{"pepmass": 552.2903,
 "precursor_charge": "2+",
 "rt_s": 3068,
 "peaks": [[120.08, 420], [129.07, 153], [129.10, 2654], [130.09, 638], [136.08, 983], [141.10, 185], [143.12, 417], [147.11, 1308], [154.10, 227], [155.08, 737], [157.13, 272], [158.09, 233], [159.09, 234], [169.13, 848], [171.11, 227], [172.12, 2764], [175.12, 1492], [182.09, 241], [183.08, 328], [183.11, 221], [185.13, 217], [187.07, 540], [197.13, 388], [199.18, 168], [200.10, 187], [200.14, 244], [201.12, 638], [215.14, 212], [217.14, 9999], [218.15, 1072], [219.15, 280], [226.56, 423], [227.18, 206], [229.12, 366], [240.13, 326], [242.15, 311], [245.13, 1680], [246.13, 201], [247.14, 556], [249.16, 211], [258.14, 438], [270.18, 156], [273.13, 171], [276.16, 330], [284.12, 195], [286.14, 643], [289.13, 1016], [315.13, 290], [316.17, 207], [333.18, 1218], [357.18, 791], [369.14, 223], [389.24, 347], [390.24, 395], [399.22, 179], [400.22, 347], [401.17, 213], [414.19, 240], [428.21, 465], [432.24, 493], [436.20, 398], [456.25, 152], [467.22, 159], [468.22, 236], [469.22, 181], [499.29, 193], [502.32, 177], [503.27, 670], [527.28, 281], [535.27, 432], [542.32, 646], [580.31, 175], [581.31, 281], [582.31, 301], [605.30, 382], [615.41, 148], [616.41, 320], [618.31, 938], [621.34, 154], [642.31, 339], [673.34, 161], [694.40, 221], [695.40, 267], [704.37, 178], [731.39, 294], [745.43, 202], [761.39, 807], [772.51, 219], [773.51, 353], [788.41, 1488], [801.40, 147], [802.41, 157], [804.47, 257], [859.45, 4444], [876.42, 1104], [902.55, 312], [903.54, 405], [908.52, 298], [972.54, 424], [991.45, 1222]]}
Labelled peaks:
147.11  y(1) +K
333.18  y(3) +DA
432.24  y(4) +V
618.31  y(6) +DA
731.39  y(7) +I
788.41  y(8) +G
859.45  y(9) +A
972.54  y(10) +I
245.13  b(2) +MI
316.17  b(3) +A
129.10  y(1)-H2O
130.09  y(1)-NH3
200.14  y(2)-H2O
201.12  y(2)-NH3
217.14  a(2)
129.07  internal-AG
143.12  internal-GI-CO
157.13  internal-IA-CO
171.11  internal-GI
185.13  internal-IA
187.07  internal-DA
229.12  internal-ID
242.15  internal-IAG
286.14  internal-GID
357.18  internal-AGID
399.22  internal-IDAV
401.17  internal-DAVD
Peptide candidates:
  MIAGIDAVDAK (0.99)
Mods: none
Formula: C47H82N12O16S
Precursor mass error: -2.9 ppm
Matched intensity: 51%
Bond coverage: 8 of 10
Source protein: Flagellin (Ferpe_1852, H9UEF9)
Location: 272-282
Termini: one end was not made by the enzyme

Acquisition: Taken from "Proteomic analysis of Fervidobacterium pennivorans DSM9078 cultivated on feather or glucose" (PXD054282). Species: Fervidobacterium pennivorans DSM 9078. Experimental condition: strain: DSM 9078; genome: CP003260. The protease used was trypsin. Mass spectrometer: Orbitrap Exploris 480.